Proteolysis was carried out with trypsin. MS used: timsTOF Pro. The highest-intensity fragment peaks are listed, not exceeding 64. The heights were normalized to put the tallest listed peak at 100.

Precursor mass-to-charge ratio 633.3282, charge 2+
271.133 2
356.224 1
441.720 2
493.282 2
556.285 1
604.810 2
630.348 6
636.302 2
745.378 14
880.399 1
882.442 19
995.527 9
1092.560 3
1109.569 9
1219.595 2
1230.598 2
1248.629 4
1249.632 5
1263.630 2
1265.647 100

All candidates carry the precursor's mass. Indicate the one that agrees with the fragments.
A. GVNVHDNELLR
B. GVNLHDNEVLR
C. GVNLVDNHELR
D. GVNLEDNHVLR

GVNLHDNEVLR, candidate B. Matched b and y ions stand at 2 for A, 7 for B, 4 for C and 4 for D.

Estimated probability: 0.99
Peak labels: 271.133 (b3), 441.720 (y7 2+), 604.810 (y10 2+), 630.348 (y5), 636.302 (b6), 745.378 (y6), 882.442 (y7), 995.527 (y8), 1092.560 (y9-NH3), 1109.569 (y9), 1265.647 (prec)